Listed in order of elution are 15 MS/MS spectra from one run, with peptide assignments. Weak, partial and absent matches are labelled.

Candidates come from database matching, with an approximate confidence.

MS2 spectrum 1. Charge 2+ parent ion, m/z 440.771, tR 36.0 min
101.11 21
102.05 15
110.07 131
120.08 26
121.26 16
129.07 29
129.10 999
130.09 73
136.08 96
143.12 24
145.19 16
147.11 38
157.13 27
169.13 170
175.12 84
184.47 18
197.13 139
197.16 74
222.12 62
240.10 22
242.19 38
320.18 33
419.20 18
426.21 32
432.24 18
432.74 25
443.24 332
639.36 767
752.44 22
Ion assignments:
y1 +R: 175.12
y4 +PGN: 443.24
y4++: 222.12
y6 +PV: 639.36
y6++: 320.18
y7 +I: 752.44
b2 +KI: 242.19
y4-NH3: 426.21
a1: 101.11
internal PV-CO: 169.13
internal PV: 197.13
Match: KIPVPGNR
Certainty: almost certain, 98%
Next best: none
Formula: C39H69N13O10
Calculated mass: 879.5290 Da
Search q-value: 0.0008
Measured neutral mass: 879.527 Da
Order taken from the database: P3-V4, P5-N7

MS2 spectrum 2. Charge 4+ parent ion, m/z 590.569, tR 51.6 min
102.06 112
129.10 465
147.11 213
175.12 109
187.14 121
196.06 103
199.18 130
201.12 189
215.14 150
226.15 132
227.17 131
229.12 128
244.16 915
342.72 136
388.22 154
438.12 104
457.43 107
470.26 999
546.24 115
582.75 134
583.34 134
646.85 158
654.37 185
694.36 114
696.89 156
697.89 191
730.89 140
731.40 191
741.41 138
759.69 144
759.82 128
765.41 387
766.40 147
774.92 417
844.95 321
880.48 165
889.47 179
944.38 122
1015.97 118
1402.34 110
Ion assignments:
y1 +K: 147.11
y2 +P: 244.16
y4 +PE: 470.26
y5 +L: 583.34
y6 +A: 654.37
y7 +S: 741.41
b2++ +KK: 129.10
b12++: 646.85
b14++ +PA: 730.89
y2-H2O: 226.15
b15-H2O++: 765.41
internal EV-CO: 201.12
internal EV: 229.12
immonium E: 102.06
Match: KKNEVLPSTHGTPASASALPEPK
Certainty: highly likely, 90%
Next best: none
Formula: C103H171N29O34
Calculated mass: 2358.2543 Da
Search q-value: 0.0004
Measured neutral mass: 2358.247 Da
Order taken from the database: N3-T12, P13-A14, S15-A16, P20-E21

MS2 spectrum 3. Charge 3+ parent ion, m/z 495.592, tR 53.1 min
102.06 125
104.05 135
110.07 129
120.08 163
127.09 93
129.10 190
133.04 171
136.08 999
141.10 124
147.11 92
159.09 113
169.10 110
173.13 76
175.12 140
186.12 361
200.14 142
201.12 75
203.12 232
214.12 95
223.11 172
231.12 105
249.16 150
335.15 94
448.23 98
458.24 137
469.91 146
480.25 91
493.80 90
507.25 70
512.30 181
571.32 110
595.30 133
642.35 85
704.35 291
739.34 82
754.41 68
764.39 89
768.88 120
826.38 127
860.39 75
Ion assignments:
y1 +R: 175.12
y4 +SHL: 512.30
y6 +EL: 754.41
b4: 458.24
b5 +I: 571.32
b7 +C[+57.0215]E: 860.39
immonium E: 102.06
immonium H: 110.07
immonium C(cam): 133.04
Match: RATEIC[+57.0215]ELSHLR
Certainty: highly likely, 90%
Next best: none
Formula: C61H105N21O20S
Calculated mass: 1483.7565 Da
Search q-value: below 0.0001
Measured neutral mass: 1483.754 Da
Order taken from the database: R1-E4, S9-L11

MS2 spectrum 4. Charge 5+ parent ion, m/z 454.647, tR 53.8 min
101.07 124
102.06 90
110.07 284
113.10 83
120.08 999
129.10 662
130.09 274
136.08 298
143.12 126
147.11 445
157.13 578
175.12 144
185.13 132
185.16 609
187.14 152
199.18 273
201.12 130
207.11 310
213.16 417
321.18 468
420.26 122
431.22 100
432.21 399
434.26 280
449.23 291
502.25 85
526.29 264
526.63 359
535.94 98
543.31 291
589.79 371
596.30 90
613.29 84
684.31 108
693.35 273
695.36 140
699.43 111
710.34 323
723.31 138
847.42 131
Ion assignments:
y1 +K: 147.11
y3 +SS: 321.18
y4 +Q: 449.23
y5 +F: 596.30
y6 +P: 693.35
y8 +PG: 847.42
b2 +IV: 213.16
b6: 699.43
b8++ +PA: 434.26
b15+++: 526.29
y1-H2O: 129.10
y1-NH3: 130.09
y4-H2O: 431.22
y4-NH3: 432.21
a2: 185.16
immonium Q: 101.07
immonium E: 102.06
immonium H: 110.07
immonium F: 120.08
b15+++ M+1: 526.63
Match: IVVHLHPAPSNKEPGPFQSSK
Certainty: highly likely, 90%
Next best: none
Formula: C103H161N29O29
Calculated mass: 2268.2015 Da
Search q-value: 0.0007
Measured neutral mass: 2268.199 Da
Order taken from the database: I1-V2, V3-H6, P7-A8, P9-E13, P14-G15

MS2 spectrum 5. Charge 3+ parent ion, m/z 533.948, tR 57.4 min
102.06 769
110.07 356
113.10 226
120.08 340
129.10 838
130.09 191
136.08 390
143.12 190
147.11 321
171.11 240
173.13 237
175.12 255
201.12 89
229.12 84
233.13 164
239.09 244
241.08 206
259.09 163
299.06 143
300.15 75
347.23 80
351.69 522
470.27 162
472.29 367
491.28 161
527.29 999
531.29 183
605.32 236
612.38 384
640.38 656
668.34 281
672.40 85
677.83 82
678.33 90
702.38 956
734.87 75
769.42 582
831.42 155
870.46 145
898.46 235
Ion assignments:
y1 +K: 147.11
y3 +SL: 347.23
y5 +GS: 491.28
y6 +N: 605.32
y7 +P: 702.38
y7++: 351.69
y8 +E: 831.42
b4: 470.27
b5 +G: 527.29
b6 +L: 640.38
b7 +E: 769.42
b8 +E: 898.46
y1-H2O: 129.10
y1-NH3: 130.09
y13-NH3++: 678.33
a6: 612.38
internal GL-CO: 143.12
internal GL: 171.11
internal SL-CO: 173.13
internal SL: 201.12
internal EE-H2O: 241.08
internal EE: 259.09
internal IEG: 300.15
immonium E: 102.06
Match: RAIEGLEEPNGSSLK
Certainty: almost certain, 99%
Next best: none
Formula: C67H114N20O25
Calculated mass: 1598.8264 Da
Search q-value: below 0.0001
Measured neutral mass: 1598.822 Da
Order taken from the database: R1-E4, G11-S12, S13-L14

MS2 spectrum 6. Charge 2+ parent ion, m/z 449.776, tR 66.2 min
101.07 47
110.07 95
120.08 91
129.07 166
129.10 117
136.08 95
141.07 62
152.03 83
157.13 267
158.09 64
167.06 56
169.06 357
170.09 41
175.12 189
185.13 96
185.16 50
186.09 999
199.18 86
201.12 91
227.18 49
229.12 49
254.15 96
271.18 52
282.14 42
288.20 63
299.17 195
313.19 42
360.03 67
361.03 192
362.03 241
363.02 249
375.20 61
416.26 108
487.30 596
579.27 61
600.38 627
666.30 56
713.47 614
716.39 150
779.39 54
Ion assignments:
y1 +R: 175.12
y2 +L: 288.20
y3 +Q: 416.26
y4 +A: 487.30
y5 +L: 600.38
y6 +L: 713.47
b2 +GQ: 186.09
b3 +L: 299.17
b2-NH3: 169.06
b3-NH3: 282.14
a2: 158.09
a3: 271.18
internal LA-CO: 157.13
internal LA: 185.13
internal LL-CO: 199.18
internal LL: 227.18
internal LAQ: 313.19
immonium Q: 101.07
Match: GQLLAQLR
Certainty: almost certain, 99%
Next best: none
Formula: C39H71N13O11
Calculated mass: 897.5396 Da
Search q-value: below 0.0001
Measured neutral mass: 897.537 Da
Order taken from the database: G1-Q2

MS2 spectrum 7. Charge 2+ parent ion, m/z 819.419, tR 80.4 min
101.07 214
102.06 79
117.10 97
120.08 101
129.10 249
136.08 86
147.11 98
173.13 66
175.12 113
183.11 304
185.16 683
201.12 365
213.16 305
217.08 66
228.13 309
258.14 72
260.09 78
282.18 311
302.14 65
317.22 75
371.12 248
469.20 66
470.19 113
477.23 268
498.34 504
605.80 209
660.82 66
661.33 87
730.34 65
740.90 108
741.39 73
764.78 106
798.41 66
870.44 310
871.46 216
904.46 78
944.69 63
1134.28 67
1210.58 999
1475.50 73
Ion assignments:
y1 +R: 175.12
y4 +PLL: 498.34
y7 +PC[+57.0215]D: 870.44
y10 +PEN: 1210.58
y10++: 605.80
b2 +VT: 201.12
y11-H2O++: 660.82
b2-H2O: 183.11
b3-H2O: 282.18
a2: 173.13
internal VQ: 228.13
internal QPEN: 469.20
immonium Q: 101.07
immonium E: 102.06
Match: VTVQPENPC[+57.0215]DPLLR
Certainty: highly likely, 90%
Next best: none
Formula: C70H116N20O23S
Calculated mass: 1636.8243 Da
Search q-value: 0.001
Measured neutral mass: 1636.823 Da
Order taken from the database: V1-T2, V3-Q4, P5-N7, P8-D10, P11-L13

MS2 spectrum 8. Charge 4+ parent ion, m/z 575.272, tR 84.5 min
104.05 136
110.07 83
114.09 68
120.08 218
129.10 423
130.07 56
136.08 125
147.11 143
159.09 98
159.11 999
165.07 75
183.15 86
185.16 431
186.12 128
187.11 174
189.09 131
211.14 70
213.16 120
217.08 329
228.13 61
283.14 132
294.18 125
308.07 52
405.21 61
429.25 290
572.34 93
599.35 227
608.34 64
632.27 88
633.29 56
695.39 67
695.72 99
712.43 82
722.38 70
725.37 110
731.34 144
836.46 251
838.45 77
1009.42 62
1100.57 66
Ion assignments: no assignments
Match: none found
Measured neutral mass: 2297.059 Da
Seems to contain ions of: KDC[+57.0215]EVVM[+15.9949]MIGLPGAGK (3+), giving y1 147.11, y5 429.25, y7 599.35, b5 632.27, y8 712.43, b6 731.34, b8 1009.42

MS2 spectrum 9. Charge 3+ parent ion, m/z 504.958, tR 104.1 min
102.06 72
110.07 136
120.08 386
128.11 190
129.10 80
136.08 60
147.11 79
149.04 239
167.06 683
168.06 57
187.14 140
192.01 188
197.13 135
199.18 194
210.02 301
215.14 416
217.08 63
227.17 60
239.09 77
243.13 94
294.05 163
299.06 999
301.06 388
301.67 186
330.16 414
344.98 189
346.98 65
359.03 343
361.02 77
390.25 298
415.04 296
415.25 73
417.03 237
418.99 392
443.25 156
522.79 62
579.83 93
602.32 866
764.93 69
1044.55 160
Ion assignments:
y1 +K: 147.11
y3 +SR: 390.25
y5 +PD: 602.32
y5++: 301.67
y9: 1044.55
y9++: 522.79
b2 +EL: 243.13
y1-H2O: 129.10
a1: 102.06
a2: 215.14
internal ITD: 330.16
internal LITD: 443.25
Match: ELLITDLLPDSRK
Certainty: highly likely, 90%
Next best: none
Formula: C67H117N17O22
Calculated mass: 1511.8559 Da
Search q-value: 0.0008
Measured neutral mass: 1511.852 Da
Order taken from the database: E1-L2, T5-L8, P9-D10, S11-R12

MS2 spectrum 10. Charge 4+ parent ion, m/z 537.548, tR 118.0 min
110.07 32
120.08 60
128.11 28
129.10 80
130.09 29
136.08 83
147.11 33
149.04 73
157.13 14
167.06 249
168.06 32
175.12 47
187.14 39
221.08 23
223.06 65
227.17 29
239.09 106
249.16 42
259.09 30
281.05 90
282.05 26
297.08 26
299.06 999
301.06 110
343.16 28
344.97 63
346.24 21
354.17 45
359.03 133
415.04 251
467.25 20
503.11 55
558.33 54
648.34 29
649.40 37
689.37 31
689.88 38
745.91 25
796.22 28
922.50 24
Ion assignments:
y1 +K: 147.11
y3 +AK: 346.24
y5 +PD: 558.33
y8 +HNI: 922.50
y12++: 689.37
y13++ +L: 745.91
b2 +EE: 259.09
y1-H2O: 129.10
y1-NH3: 130.09
b3-H2O: 354.17
b4-H2O: 467.25
immonium H: 110.07
y12++ M+1: 689.88
Match: EEILATLNDLIHNIPDAKK
Certainty: highly likely, 90%
Next best: none
Formula: C95H159N25O31
Calculated mass: 2146.1634 Da
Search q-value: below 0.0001
Measured neutral mass: 2146.163 Da
Order taken from the database: I3-T6, N8-I11, H12-I14, P15-D16, A17-K18

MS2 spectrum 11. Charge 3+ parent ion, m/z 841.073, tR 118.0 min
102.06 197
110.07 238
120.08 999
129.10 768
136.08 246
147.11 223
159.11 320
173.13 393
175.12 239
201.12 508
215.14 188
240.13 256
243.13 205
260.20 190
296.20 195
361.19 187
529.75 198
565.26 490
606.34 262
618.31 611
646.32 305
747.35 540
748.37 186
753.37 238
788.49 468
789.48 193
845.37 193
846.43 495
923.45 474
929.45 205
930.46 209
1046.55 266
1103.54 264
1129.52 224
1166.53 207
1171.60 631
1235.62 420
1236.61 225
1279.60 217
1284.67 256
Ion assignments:
y1 +K: 147.11
y8: 923.45
y10 +EN: 1166.53
y11 +I: 1279.60
b6: 845.37
b8++ +VN: 529.75
b9 +A: 1129.52
b9++: 565.26
y1-H2O: 129.10
internal FVN: 361.19
immonium E: 102.06
immonium H: 110.07
immonium F: 120.08
Match: NHM[+15.9949]WIFVNALIENPTFDSQTK
Certainty: highly likely, 90%
Next best: none
Formula: C114H169N29O34S
Calculated mass: 2520.2107 Da
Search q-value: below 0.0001
Measured neutral mass: 2520.197 Da
Order taken from the database: N1-F6, V7-N8, E12-N13, P14-T20

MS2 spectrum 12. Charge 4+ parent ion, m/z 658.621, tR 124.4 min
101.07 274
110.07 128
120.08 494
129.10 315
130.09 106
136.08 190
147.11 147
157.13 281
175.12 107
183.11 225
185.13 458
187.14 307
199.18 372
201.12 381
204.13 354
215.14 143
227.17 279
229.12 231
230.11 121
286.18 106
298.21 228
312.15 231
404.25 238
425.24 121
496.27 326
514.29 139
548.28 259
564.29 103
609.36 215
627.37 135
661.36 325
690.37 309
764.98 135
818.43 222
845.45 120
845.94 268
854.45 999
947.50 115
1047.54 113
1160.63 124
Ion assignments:
y1 +K: 147.11
y2 +G: 204.13
y4 +SL: 404.25
y7 +GTQ: 690.37
y8 +Q: 818.43
y10 +TQ: 1047.54
y11 +L: 1160.63
y16++: 854.45
b2 +EV: 229.12
b5 +TLA: 514.29
b6 +L: 627.37
y1-H2O: 129.10
y1-NH3: 130.09
y16-H2O++: 845.45
y16-NH3++: 845.94
b3-H2O: 312.15
b4-H2O: 425.24
b5-H2O: 496.27
b6-H2O: 609.36
a2: 201.12
internal LA-CO: 157.13
internal LA: 185.13
internal TL-CO: 187.14
internal LL-CO: 199.18
internal TL: 215.14
internal LL: 227.17
internal TQ: 230.11
internal TLA: 286.18
internal LAL: 298.21
internal PEAHL: 548.28
internal PEAHLL: 661.36
immonium Q: 101.07
immonium H: 110.07
Match: EVTLALLALPEAHLLTQQGTQSLGK
Certainty: highly likely, 90%
Next best: none
Formula: C117H199N31O37
Calculated mass: 2630.4643 Da
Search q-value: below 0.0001
Measured neutral mass: 2630.455 Da
Order taken from the database: E1-V2, T3-A5, L7-L9, P10-L14, T16-Q17, G19-Q21, S22-L23

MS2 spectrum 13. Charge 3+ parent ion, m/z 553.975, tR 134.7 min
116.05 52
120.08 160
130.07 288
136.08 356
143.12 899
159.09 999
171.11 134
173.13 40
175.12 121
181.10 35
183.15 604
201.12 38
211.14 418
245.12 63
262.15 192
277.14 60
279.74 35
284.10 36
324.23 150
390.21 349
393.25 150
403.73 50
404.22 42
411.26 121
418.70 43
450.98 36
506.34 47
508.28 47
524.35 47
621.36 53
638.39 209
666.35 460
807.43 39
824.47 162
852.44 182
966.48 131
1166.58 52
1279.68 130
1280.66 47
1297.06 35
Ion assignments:
y1 +R: 175.12
y2 +S: 262.15
y3 +Q: 390.21
y4++ +Y: 277.14
y5 +L: 666.35
y6 +W: 852.44
y7 +N: 966.48
y9 +SL: 1166.58
y10 +L: 1279.68
b2 +GI: 171.11
y2-NH3: 245.12
a2: 143.12
internal LS-CO: 173.13
internal IP-CO: 183.15
internal LS: 201.12
internal IP: 211.14
internal IPI: 324.23
internal PILS: 411.26
internal PILSL: 524.35
internal PILSLN: 638.39
immonium Y: 136.08
immonium W: 159.09
Match: GIPILSLNWLYQSR
Certainty: almost certain, 99%
Next best: none
Formula: C78H122N20O20
Calculated mass: 1658.9144 Da
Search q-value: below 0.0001
Measured neutral mass: 1658.903 Da
Order taken from the database: G1-I2, P3-I4, S6-L7

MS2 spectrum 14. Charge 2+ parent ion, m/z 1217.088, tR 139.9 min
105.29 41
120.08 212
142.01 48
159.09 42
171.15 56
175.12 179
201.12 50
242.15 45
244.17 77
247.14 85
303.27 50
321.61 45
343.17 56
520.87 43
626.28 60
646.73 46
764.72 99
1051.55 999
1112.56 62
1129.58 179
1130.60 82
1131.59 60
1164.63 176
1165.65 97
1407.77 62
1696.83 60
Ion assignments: no assignments
Match: not identified
Measured neutral mass: 2432.161 Da

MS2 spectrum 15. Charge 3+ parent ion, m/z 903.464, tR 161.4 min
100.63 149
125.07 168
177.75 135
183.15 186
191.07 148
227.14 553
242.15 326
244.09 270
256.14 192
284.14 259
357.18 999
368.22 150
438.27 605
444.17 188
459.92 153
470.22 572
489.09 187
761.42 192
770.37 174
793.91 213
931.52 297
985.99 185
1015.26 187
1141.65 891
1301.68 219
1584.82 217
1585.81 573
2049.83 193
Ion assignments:
y6: 761.42
y8 +GL: 931.52
y11 +C[+57.0215]PL: 1301.68
y13 +PW: 1584.82
b2 +[+42.0106]-AL: 227.14
b4 +QD: 470.22
internal LQD: 357.18
internal PWC[+57.0215]: 444.17
Match: [+42.0106]-ALQDLGENLQPWC[+57.0215]PLGLSLEWVK
Certainty: highly likely, 90%
Next best: none
Formula: C124H190N30O36S
Calculated mass: 2707.3680 Da
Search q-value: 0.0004
Measured neutral mass: 2707.370 Da
Order taken from the database: A1-L2, Q3-D4, L5-Q10, P11-W12, C13-L15, G16-L17, S18-K23

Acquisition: Organism of origin: Mus musculus. Sample details: strain: E14 embryonic stem cells; material: nuclear extract; genotype: endogenous N-terminal FLAG-HA-tagged Kat6b; treatment: FLAG affinity purification, bait KAT6B; extract: anti-FLAG pull-down eluate, in-gel trypsin digest. Peptides were generated by digestion with trypsin. Which instrument and fragmentation? Orbitrap Fusion Lumos and HCD.